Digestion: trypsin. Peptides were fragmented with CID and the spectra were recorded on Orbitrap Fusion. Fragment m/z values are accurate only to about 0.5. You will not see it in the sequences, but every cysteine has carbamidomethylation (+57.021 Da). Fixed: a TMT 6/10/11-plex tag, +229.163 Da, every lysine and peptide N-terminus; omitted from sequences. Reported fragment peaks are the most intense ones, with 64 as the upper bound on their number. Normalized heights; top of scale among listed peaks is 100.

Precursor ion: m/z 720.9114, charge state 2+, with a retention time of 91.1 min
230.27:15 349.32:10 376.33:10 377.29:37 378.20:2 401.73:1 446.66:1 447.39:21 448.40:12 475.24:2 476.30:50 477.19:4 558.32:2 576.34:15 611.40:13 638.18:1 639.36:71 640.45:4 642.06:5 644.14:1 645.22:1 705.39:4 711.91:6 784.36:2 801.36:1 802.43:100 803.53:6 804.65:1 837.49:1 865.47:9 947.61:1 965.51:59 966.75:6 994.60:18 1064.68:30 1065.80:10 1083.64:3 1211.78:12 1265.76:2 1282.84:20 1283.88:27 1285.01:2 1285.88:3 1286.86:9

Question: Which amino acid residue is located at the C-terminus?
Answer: Lysine (K)

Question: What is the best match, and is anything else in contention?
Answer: {"FVYPEEAK": "99%"}

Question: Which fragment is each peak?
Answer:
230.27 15 unknown
349.32 10 a1
376.33 10 y1
377.29 37 b1
378.20 2 b1 13C
401.73 1 unknown
446.66 1 unknown
447.39 21 y2
448.40 12 unknown
475.24 2 unknown
476.30 50 b2
477.19 4 b2 13C
558.32 2 unknown
576.34 15 y3
611.40 13 a3
638.18 1 unknown
639.36 71 b3
640.45 4 b3 13C
642.06 5 unknown
644.14 1 unknown
645.22 1 unknown
705.39 4 y4
711.91 6 precursor-18^2
784.36 2 y5-18
801.36 1 unknown
802.43 100 y5
803.53 6 y5 13C
804.65 1 unknown
837.49 1 unknown
865.47 9 b5
947.61 1 y6-18
965.51 59 y6
966.75 6 unknown
994.60 18 b6
1064.68 30 y7
1065.80 10 y7 13C
1083.64 3 unknown
1211.78 12 unknown
1265.76 2 unknown
1282.84 20 unknown
1283.88 27 unknown
1285.01 2 unknown
1285.88 3 unknown
1286.86 9 unknown

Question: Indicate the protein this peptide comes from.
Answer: Rho-related protein rac1A (PAPYR_7226, A0ABQ8UJ44), residues 165 to 172.

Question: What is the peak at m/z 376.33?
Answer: m/z 376.33 is y1: the last residue (K), charge 1+.

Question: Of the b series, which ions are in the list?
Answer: b1, b2, b3, b5 and b6.

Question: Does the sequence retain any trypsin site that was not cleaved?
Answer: Missed cleavages: none.